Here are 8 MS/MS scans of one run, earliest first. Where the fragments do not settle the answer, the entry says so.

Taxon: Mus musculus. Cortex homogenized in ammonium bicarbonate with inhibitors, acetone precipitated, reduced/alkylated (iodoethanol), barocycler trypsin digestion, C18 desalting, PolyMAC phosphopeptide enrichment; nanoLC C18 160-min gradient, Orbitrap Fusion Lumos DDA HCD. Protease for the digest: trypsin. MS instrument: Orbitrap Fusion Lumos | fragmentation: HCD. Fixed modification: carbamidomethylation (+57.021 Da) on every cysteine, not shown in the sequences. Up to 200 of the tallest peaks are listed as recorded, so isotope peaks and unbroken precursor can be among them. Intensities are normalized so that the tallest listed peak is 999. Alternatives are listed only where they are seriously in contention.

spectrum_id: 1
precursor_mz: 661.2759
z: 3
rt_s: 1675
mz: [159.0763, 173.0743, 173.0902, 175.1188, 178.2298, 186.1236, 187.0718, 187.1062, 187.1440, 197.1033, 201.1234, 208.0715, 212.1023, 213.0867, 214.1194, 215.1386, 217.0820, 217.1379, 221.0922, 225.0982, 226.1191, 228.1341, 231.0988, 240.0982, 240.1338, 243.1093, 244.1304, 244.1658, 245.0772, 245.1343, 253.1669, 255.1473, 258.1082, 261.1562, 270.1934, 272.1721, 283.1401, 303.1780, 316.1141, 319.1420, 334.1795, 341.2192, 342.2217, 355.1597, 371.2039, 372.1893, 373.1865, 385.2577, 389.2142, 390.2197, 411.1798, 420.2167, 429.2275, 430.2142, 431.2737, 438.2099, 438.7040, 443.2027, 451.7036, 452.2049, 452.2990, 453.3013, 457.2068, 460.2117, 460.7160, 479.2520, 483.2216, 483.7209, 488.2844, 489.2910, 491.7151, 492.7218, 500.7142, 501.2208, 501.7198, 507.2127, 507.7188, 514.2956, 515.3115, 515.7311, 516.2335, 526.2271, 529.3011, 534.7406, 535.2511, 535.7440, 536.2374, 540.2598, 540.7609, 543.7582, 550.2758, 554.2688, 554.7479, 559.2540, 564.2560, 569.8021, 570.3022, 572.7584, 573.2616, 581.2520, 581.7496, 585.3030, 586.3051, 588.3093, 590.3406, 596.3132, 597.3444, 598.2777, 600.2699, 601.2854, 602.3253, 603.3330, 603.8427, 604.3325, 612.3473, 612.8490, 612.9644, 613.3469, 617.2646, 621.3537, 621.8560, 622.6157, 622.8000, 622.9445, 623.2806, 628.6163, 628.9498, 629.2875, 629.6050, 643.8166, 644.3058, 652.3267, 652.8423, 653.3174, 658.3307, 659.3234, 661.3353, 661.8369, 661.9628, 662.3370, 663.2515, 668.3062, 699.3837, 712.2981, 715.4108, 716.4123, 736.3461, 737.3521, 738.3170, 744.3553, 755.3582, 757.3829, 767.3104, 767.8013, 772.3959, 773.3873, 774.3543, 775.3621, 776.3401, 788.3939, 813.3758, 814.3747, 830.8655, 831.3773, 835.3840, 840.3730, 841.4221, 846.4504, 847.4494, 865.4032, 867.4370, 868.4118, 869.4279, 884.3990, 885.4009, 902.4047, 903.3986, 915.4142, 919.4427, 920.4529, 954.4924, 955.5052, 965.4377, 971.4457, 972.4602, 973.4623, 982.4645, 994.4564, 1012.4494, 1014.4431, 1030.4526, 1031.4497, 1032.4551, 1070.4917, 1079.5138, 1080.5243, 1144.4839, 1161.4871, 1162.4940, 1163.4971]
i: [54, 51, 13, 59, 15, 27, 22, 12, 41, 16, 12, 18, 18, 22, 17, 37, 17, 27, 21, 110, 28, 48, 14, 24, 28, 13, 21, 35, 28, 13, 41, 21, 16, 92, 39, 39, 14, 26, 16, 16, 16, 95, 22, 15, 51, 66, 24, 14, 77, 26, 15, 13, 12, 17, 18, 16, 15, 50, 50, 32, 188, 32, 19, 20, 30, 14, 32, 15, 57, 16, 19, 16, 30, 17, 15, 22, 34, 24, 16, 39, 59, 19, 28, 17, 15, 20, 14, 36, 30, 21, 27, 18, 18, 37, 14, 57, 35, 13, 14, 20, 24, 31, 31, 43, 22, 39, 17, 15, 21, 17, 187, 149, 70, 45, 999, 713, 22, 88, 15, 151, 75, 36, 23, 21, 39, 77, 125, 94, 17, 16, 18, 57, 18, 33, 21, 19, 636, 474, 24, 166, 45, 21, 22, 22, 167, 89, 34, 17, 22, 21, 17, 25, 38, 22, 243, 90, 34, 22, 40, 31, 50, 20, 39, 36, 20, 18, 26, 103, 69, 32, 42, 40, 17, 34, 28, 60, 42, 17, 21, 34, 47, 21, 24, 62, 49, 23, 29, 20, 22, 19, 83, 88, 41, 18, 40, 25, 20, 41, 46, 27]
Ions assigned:
175.1188  y1
272.1721  y2
385.2577  y3
514.2956  y4
744.3553  y6
663.2515  b7
776.3401  b8
457.2068  b9(2+)
500.7142  b10(2+)
536.2374  b11(2+)
255.1473  y2-NH3
813.3758  y7-H3PO4
884.3990  y8-H3PO4
971.4457  y9-H3PO4
554.7479  y10-H3PO4(2+)
208.0715  b3-H2O
491.7151  b10-H2O(2+)
628.6163  precursor-H3PO4(3+)
501.2208  b10(2+)+i
501.7198  b10(2+)+2i
628.9498  precursor-H3PO4(3+)+i
629.2875  precursor-H3PO4(3+)+2i
814.3747  y7-H3PO4+i
885.4009  y8-H3PO4+i
Leading candidate: [Gln->pyro-Glu]-QGGGDHQIHSAS[Phospho]DDEIPR (0.80); else [Gln->pyro-Glu]-QGGGDHQIHS[Phospho]ASDDEIPR (0.10)
Positional isomers that this scan does not fully resolve.

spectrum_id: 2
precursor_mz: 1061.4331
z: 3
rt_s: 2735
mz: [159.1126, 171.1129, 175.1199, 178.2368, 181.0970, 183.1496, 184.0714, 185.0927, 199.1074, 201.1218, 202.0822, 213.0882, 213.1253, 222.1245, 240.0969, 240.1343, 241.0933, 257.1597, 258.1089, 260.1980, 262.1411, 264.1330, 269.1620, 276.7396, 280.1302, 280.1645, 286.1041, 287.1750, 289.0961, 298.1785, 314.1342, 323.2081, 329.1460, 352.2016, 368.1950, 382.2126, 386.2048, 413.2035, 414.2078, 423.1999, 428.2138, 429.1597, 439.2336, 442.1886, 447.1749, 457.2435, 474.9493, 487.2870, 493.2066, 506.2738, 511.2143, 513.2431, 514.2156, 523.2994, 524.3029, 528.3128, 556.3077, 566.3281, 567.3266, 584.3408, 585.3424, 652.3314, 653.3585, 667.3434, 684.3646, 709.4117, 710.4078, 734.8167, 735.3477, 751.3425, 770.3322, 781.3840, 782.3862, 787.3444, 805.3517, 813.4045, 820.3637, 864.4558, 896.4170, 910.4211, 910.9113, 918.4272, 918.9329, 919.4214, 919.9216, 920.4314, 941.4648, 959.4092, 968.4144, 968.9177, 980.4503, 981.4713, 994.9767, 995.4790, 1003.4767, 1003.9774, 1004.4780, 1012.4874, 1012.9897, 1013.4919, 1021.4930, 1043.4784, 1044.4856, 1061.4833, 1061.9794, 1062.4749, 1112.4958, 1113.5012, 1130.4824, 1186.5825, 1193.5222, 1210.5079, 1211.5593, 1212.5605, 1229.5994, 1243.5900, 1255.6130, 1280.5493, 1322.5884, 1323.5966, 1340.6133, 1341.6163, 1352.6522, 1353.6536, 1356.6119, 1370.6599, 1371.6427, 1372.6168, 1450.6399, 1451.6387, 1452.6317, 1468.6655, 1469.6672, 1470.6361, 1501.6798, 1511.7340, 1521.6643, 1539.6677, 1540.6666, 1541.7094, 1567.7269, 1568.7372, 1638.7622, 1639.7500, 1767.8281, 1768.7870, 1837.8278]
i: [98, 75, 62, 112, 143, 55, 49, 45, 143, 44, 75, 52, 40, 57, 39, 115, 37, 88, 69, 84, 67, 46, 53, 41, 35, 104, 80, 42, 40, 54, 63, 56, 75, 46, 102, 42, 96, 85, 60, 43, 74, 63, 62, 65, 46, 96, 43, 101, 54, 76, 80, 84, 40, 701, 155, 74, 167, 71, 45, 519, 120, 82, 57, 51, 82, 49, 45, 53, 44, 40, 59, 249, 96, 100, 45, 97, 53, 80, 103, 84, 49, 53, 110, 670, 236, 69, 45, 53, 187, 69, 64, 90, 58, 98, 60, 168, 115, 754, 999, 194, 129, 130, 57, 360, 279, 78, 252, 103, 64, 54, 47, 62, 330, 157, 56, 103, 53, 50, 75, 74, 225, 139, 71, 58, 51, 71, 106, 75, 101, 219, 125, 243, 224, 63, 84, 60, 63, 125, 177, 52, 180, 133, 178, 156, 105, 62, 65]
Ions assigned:
262.1411  y2
487.2870  y4
584.3408  y5
751.3425  y6
980.4503  y9
1468.6655  y13
734.8167  y13(2+)
202.0822  b3
566.3281  y5-H2O
653.3585  y6-H3PO4
1370.6599  y13-H3PO4
1450.6399  y13-H2O
1451.6387  y13-NH3
184.0714  b3-H2O
514.2156  b6-H2O
567.3266  y5-H2O+i
585.3424  y5+i
1452.6317  y13-NH3+i
1469.6672  y13+i
Leading candidate: GGSLGCQTETDPDTQS[Phospho]PPYMGATS[Phospho]PPKDK (0.70); else GGSLGCQTETDPDTQSPPY[Phospho]MGATS[Phospho]PPKDK (0.05)
Positional isomers that this scan does not fully resolve.

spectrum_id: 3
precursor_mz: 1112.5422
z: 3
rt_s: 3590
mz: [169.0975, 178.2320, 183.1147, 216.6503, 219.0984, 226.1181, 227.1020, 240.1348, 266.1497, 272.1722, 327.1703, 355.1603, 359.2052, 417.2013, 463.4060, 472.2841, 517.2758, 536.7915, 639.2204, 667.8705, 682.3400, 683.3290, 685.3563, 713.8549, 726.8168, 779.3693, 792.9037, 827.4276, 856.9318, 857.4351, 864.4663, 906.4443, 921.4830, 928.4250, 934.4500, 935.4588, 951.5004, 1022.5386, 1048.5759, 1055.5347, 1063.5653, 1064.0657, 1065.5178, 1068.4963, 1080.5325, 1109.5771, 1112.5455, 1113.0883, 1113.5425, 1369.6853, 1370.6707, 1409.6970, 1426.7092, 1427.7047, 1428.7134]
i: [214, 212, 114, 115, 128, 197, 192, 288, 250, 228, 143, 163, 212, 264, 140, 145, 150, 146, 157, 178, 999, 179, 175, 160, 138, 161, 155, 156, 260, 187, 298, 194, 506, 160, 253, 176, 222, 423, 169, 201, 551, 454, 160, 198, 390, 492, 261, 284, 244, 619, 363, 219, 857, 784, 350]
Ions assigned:
272.1722  y2
359.2052  y3
472.2841  y4
864.4663  y8
921.4830  y9
1022.5386  y10
1109.5771  y11
1369.6853  y13
685.3563  y13(2+)
1426.7092  y14
713.8549  y14(2+)
827.4276  y16(2+)
1409.6970  y14-NH3
792.9037  b15-H3PO4(2+)
856.9318  b16-H3PO4(2+)
1112.5455  precursor(3+)
226.1181  int. PAG
857.4351  b16-H3PO4(2+)+i
1427.7047  y14+i
1428.7134  y14+2i
Leading candidate: KFS[Phospho]LQERPAGSCLGAQVGPYSTGPASHISPR (0.55); else KFSLQERPAGS[Phospho]CLGAQVGPYSTGPASHISPR (0.35)
Positional isomers that this scan does not fully resolve.

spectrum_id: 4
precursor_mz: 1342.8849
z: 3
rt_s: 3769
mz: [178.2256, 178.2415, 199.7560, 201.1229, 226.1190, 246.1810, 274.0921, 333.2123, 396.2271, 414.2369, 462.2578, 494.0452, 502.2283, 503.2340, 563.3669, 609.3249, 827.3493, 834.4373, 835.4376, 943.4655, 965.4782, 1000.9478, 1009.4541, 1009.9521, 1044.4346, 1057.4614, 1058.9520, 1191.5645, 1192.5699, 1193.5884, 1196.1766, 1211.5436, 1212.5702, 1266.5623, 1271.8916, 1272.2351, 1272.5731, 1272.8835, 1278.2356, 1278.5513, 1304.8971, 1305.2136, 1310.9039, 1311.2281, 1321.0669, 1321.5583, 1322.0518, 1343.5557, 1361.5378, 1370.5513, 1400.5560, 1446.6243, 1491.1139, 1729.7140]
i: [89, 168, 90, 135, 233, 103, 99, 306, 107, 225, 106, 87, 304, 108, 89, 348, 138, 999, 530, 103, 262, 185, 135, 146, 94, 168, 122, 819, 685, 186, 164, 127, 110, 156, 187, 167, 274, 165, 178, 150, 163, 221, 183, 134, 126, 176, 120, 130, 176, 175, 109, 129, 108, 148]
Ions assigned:
246.1810  y2
333.2123  y3
462.2578  y4
609.3249  y5
834.4373  y7
965.4782  y8
1191.5645  y10
414.2369  b4
1057.4614  b10
1729.7140  y15-H2O
1009.4541  y18-H3PO4(2+)
396.2271  b4-H2O
1370.5513  b14-NH3
201.1229  a2
226.1190  int. PQ
502.2283  int. PQFE
503.2340  int. PQFE+i
835.4376  y7+i
1009.9521  y18-H3PO4(2+)+i
1192.5699  y10+i
Leading candidate: DLKGPSSQEDESGGLEDS[Phospho]PDRGACST[Phospho]PEMPQFESVK (0.30); else DLKGPSSQEDESGGLEDS[Phospho]PDRGACS[Phospho]TPEMPQFESVK (0.15); else DLKGPSS[Phospho]QEDESGGLEDSPDRGACST[Phospho]PEMPQFESVK (0.10); else DLKGPS[Phospho]SQEDESGGLEDSPDRGACST[Phospho]PEMPQFESVK (0.05)
Positional isomers that this scan does not fully resolve.

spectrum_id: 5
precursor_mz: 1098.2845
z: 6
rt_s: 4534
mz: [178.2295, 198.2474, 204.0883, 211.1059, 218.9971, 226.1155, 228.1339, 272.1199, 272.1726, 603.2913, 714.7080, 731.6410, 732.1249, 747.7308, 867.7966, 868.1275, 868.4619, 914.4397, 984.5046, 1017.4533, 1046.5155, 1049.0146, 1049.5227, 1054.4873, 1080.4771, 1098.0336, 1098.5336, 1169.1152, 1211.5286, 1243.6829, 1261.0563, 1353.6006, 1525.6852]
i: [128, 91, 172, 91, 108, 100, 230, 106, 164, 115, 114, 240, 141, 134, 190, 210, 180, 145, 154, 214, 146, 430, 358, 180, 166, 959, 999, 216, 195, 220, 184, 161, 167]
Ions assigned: no assignments
Leading candidate: none found

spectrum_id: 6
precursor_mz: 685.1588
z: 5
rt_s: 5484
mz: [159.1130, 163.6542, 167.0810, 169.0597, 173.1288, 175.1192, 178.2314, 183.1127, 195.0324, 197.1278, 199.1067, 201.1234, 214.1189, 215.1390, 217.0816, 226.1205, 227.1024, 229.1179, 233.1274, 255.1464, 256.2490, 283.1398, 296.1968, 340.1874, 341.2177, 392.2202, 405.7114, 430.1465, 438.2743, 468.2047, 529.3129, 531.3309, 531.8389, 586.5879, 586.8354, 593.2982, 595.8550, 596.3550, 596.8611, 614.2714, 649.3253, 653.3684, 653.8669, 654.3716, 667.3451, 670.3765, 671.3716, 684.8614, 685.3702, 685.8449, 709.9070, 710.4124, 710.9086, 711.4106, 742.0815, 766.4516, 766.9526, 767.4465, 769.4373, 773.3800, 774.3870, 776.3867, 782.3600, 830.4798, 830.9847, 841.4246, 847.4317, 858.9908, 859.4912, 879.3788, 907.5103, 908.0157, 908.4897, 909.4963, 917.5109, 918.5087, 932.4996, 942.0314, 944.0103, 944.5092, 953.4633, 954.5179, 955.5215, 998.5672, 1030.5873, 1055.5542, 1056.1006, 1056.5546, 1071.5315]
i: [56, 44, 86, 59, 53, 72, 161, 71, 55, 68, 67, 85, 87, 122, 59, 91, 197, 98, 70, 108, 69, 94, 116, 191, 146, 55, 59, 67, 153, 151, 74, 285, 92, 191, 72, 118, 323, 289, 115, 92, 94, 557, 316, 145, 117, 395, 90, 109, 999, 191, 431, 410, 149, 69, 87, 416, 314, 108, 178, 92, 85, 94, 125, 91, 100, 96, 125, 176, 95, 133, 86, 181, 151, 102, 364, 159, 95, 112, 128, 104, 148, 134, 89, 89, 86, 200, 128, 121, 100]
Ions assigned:
175.1192  y1
531.3309  y9(2+)
595.8550  y10(2+)
653.3684  y11(2+)
709.9070  y12(2+)
766.4516  y13(2+)
830.4798  y14(2+)
858.9908  y15(2+)
907.5103  y16(2+)
670.3765  b6
769.4373  b7
954.5179  b9
255.1464  y2-NH3
942.0314  y17-H3PO4(2+)
998.5672  y18-H3PO4(2+)
283.1398  int. PGQ
340.1874  int. EPI
596.3550  y10(2+)+i
596.8611  y10(2+)+2i
653.8669  y11(2+)+i
654.3716  y11(2+)+2i
710.4124  y12(2+)+i
710.9086  y12(2+)+2i
711.4106  y12(2+)+3i
766.9526  y13(2+)+i
830.9847  y14(2+)+i
859.4912  y15(2+)+i
908.0157  y16(2+)+i
955.5215  b9+i
Leading candidate: KIGELEVGQMENIS[Phospho]PGQIIDEPIRPVNIPR (0.90)
Cleavages seen: 12 of 29

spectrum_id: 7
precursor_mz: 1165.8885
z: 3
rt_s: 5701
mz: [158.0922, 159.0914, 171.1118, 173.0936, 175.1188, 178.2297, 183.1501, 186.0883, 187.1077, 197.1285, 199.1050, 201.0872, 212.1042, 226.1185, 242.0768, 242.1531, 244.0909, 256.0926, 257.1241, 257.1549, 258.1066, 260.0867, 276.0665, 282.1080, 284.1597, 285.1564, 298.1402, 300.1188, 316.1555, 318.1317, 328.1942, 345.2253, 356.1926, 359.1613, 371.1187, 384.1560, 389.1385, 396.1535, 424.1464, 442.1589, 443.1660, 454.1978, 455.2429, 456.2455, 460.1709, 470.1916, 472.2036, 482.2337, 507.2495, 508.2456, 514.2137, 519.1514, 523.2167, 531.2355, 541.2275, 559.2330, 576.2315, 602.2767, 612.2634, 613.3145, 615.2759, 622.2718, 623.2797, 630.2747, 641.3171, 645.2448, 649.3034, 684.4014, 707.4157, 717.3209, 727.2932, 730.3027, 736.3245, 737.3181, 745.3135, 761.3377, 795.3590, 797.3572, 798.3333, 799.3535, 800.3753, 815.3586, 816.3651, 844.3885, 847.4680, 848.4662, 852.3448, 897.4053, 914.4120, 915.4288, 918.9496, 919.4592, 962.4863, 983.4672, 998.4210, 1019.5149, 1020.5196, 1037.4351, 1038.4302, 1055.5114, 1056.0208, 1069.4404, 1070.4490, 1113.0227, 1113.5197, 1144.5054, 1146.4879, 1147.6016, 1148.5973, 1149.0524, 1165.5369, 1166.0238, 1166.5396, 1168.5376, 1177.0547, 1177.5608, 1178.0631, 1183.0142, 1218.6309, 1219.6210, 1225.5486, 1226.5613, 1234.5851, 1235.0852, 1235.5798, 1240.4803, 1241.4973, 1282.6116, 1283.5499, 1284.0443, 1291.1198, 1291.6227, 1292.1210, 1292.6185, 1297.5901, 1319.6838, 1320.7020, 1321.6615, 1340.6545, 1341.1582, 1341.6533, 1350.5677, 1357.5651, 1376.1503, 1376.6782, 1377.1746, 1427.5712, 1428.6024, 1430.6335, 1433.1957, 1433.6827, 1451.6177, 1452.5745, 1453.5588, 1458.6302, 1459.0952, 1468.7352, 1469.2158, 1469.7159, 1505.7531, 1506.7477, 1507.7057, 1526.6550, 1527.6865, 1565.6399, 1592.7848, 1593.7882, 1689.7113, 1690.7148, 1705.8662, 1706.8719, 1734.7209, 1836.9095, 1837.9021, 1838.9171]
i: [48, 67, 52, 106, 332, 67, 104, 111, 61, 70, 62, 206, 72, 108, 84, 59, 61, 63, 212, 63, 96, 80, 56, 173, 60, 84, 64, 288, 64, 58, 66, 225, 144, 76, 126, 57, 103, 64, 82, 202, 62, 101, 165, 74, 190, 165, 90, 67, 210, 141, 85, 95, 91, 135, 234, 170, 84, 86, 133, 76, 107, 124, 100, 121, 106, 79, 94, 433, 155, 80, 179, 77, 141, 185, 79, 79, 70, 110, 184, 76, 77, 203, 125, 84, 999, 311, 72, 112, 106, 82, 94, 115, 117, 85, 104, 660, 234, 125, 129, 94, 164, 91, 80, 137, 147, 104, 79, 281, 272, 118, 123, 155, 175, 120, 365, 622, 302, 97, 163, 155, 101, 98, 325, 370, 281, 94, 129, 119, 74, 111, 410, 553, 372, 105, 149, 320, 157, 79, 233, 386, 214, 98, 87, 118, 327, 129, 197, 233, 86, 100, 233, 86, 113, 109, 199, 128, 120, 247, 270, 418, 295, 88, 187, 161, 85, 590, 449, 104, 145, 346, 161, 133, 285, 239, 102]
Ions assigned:
175.1188  y1
345.2253  y3
684.4014  y6
847.4680  y7
962.4863  y8
1019.5149  y9
1147.6016  y10
1218.6309  y11
1319.6838  y12
1505.7531  y14
1592.7848  y15
1705.8662  y16
1836.9095  y17
918.9496  y17(2+)
1055.5114  y19(2+)
1113.0227  y20(2+)
1177.0547  y22(2+)
1234.5851  y23(2+)
1291.1198  y24(2+)
1340.6545  y25(2+)
1376.1503  y26(2+)
1433.1957  y27(2+)
1468.7352  y28(2+)
201.0872  b2
258.1066  b3
460.1709  b5
559.2330  b6
630.2747  b7
815.3586  b9
914.4120  b10
158.0922  y1-NH3
257.1549  y2-NH3
328.1942  y3-NH3
1168.5376  y22-NH3(2+)
1225.5486  y23-H2O(2+)
1282.6116  y24-NH3(2+)
442.1589  b5-H2O
541.2275  b6-H2O
612.2634  b7-H2O
727.2932  b8-NH3
797.3572  b9-H2O
798.3333  b9-NH3
897.4053  b10-NH3
173.0936  a2
531.2355  a6
602.2767  a7
171.1118  int. VA
186.0883  int. AN
242.0768  int. GSD-H2O
244.0909  int. DGA
257.1241  int. ANA
260.0867  int. GSD
285.1564  int. VAN
356.1926  int. VANA
443.1660  b5-H2O+i
816.3651  b9+i
848.4662  y7+i
919.4592  y17(2+)+i
1020.5196  y9+i
1056.0208  y19(2+)+i
1113.5197  y20(2+)+i
1148.5973  y10+i
1177.5608  y22(2+)+i
1178.0631  y22(2+)+2i
1235.0852  y23(2+)+i
1235.5798  y23(2+)+2i
1291.6227  y24(2+)+i
1292.1210  y24(2+)+2i
1292.6185  y24(2+)+3i
1341.1582  y25(2+)+i
1341.6533  y25(2+)+2i
1506.7477  y14+i
1593.7882  y15+i
1706.8719  y16+i
1837.9021  y17+i
1838.9171  y17+2i
Leading candidate: AEGSDVANAVLDGADCIMLSGETAKGDYPLEAVR selected as M+1 (0.90)
Cleavages seen: 25 of 33

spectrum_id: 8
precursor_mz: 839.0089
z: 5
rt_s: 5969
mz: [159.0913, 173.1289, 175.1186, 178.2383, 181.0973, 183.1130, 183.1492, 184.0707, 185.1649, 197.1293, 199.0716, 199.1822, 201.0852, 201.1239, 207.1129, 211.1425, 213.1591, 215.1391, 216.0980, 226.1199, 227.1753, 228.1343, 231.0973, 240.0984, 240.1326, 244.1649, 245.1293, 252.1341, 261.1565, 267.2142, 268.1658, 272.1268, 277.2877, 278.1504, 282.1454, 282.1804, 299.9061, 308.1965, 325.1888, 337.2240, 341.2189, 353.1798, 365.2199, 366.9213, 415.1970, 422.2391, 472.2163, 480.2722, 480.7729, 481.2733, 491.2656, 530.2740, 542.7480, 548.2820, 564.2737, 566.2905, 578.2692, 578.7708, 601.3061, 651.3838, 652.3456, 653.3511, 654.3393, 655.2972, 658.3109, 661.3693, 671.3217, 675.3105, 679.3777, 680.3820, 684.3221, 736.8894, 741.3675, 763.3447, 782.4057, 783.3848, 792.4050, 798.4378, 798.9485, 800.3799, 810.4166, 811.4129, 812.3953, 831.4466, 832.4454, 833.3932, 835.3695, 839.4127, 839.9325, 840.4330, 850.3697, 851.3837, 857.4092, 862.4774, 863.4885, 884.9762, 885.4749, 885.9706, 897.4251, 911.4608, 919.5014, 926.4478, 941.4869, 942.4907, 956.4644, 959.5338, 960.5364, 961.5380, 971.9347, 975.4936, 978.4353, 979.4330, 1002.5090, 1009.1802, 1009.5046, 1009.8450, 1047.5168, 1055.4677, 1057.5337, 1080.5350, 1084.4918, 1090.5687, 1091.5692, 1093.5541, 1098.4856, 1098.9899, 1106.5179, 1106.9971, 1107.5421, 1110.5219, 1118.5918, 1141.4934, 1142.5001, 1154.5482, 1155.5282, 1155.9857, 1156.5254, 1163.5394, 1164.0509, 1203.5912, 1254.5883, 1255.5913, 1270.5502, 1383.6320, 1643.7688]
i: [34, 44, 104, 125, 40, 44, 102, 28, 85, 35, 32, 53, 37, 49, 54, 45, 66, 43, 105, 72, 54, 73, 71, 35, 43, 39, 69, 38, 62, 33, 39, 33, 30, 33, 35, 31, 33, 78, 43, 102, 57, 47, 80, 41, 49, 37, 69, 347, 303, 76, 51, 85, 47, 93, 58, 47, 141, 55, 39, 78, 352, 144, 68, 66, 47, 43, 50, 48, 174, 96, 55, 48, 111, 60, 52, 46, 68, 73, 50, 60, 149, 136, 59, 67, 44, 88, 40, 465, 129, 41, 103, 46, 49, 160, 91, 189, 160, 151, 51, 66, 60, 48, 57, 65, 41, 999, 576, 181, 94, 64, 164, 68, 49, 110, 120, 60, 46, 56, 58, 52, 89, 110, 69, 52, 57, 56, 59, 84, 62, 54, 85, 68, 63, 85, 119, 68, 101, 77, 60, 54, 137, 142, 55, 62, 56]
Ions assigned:
261.1565  y2
278.1504  y4(2+)
652.3456  y5
862.4774  y7
959.5338  y8
480.2722  y8(2+)
1090.5687  y9
884.9762  y17(2+)
216.0980  b2
472.2163  b4
1084.4918  b9
542.7480  b9(2+)
1155.5282  b10
578.2692  b10(2+)
1254.5883  b11
671.3217  b12(2+)
1643.7688  b15
199.0716  b2-NH3
1106.5179  b21-H3PO4(2+)
252.1341  int. PGP
268.1658  int. IPG
308.1965  int. PPL
325.1888  int. GPLG
365.2199  int. IPGP
422.2391  int. PGPLG
655.2972  int. PEEEAV
480.7729  y8(2+)+i
481.2733  y8(2+)+2i
578.7708  b10(2+)+i
653.3511  y5+i
863.4885  y7+i
885.4749  y17(2+)+i
885.9706  y17(2+)+2i
960.5364  y8+i
961.5380  y8+2i
1091.5692  y9+i
1156.5254  b10+i
1255.5913  b11+i
Leading candidate: SQQQKPEEEAVSSSQS[Phospho]PTATEIPGPLGSGLMPPLPFFNK (0.55); else SQQQKPEEEAVSSS[Phospho]QSPTATEIPGPLGSGLMPPLPFFNK (0.10); else SQQQKPEEEAVSS[Phospho]SQSPTATEIPGPLGSGLMPPLPFFNK (0.10); else SQQQKPEEEAVSSSQSPT[Phospho]ATEIPGPLGSGLMPPLPFFNK (0.05)
Positional isomers that this scan does not fully resolve.